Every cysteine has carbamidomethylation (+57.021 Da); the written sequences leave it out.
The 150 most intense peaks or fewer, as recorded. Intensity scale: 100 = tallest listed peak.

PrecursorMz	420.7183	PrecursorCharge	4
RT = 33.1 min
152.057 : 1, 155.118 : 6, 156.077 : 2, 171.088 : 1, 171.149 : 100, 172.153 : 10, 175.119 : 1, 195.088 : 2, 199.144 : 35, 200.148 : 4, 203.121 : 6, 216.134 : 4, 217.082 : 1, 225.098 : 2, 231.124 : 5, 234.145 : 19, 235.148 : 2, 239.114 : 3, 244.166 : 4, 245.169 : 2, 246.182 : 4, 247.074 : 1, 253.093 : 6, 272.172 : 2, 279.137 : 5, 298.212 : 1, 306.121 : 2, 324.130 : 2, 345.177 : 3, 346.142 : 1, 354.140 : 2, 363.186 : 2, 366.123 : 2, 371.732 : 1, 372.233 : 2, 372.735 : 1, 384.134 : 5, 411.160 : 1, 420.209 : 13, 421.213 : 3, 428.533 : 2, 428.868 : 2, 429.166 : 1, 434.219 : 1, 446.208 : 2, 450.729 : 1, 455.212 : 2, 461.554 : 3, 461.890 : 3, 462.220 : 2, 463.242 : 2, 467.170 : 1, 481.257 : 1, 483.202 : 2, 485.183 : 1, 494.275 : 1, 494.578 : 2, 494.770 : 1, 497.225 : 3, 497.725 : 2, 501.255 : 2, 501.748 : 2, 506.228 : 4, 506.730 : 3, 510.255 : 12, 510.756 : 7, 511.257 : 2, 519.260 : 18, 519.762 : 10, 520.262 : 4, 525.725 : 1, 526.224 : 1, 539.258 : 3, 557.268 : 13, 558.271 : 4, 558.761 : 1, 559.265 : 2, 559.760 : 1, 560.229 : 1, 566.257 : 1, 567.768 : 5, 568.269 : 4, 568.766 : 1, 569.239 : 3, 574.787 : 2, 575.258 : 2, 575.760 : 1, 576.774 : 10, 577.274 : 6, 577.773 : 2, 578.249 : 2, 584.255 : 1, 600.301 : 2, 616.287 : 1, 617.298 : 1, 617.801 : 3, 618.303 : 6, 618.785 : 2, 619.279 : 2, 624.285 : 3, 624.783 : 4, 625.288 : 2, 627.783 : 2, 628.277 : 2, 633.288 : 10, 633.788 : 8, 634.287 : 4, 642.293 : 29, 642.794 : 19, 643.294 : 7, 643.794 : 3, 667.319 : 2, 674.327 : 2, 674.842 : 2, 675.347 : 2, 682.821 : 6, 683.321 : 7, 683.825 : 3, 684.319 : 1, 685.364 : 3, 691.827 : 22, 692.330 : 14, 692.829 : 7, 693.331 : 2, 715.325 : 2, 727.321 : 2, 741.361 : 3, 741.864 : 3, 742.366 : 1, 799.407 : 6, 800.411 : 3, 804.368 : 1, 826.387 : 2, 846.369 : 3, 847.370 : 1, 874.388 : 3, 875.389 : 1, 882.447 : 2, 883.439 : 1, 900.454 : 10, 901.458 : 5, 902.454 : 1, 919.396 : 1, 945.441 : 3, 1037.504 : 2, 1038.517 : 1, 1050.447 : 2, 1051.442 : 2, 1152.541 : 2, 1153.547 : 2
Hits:
- VVVVMDHTNKHGESK, almost certain
Modified residues: none
Elemental formula: C71H118N22O23S
Calculated mass: 1678.8461 Da
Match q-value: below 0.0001
Observed mass: 1678.844 Da
Stretches of unproven order: H11-G12, S14-K15
Ions assigned:
m/z 171.149: a2+
m/z 172.153: a2+ iso1
m/z 195.088: int(HG)
m/z 199.144: b2+
m/z 200.148: b2+ iso1
m/z 216.134: y2-H2O+
m/z 217.082: int(ES)
m/z 225.098: int(DH-CO)
m/z 234.145: y2+
m/z 235.148: y2+ iso1
m/z 239.114: int(HT)
m/z 247.074: int(MD)
m/z 253.093: int(DH)
m/z 279.137: y5++
m/z 298.212: b3+
m/z 306.121: int(HGE-H2O)
m/z 324.130: int(HGE)
m/z 345.177: y3-H2O+
m/z 346.142: int(VMD)
m/z 354.140: int(DHT)
m/z 363.186: y3+
m/z 384.134: int(MDH)
m/z 411.160: int(HGES)
m/z 428.533: y11+++
m/z 428.868: y11+++ iso1
m/z 450.729: y8++
m/z 461.554: y12+++
m/z 461.890: y12+++ iso1
m/z 462.220: y12+++ iso2
m/z 483.202: int(VMDH)
m/z 485.183: int(MDHT)
m/z 494.578: y13+++
m/z 510.255: y9-H2O++
m/z 510.756: y9-H2O++ iso1
m/z 511.257: y9-H2O++ iso2
m/z 519.260: y9++
m/z 519.762: y9++ iso1
m/z 520.262: y9++ iso2
m/z 539.258: y5-H2O+
m/z 557.268: y5+
m/z 558.271: y5+ iso1
m/z 567.768: y10-H2O++
m/z 568.269: y10-H2O++ iso1
m/z 568.766: y10-H2O++ iso2
m/z 576.774: y10++
m/z 577.274: y10++ iso1
m/z 577.773: y10++ iso2
m/z 633.288: y11-H2O++
m/z 633.788: y11-H2O++ iso1
m/z 634.287: y11-H2O++ iso2
m/z 642.293: y11++
m/z 642.794: y11++ iso1
m/z 643.294: y11++ iso2
m/z 643.794: y11++ iso3
m/z 682.821: y12-H2O++
m/z 683.321: y12-NH3++
m/z 683.825: y12-NH3++ iso1
m/z 685.364: y6+
m/z 691.827: y12++
m/z 692.330: y12++ iso1
m/z 692.829: y12++ iso2
m/z 693.331: y12++ iso3
m/z 741.361: y13++
m/z 741.864: y13++ iso1
m/z 742.366: y13++ iso2
m/z 799.407: y7+
m/z 800.411: y7+ iso1
m/z 882.447: y8-H2O+
m/z 900.454: y8+
m/z 901.458: y8+ iso1
m/z 902.454: y8+ iso2
m/z 1037.504: y9+
m/z 1152.541: y10+
m/z 1153.547: y10+ iso1

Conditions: The study's record names Alteromonas macleodii and Ruegeria pomeroyi DSS-3. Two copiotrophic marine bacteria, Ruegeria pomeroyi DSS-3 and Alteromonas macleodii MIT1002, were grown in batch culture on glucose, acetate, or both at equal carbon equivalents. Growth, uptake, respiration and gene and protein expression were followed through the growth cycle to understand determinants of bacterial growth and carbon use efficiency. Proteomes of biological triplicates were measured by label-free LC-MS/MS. Protein extracts, tryptic digest; trap and C18 Reprosil-Gold nanoLC column, 190 min formic acid/acetonitrile gradient; Orbitrap Fusion, orbitrap MS1 at 240000 resolution, data-dependent ion-trap MS/MS, label-free. Recorded for this sample: strain: DSS-3; material: cells; medium: glucose + acetate. Proteolysis was carried out with trypsin. The measurements were made on Orbitrap Fusion.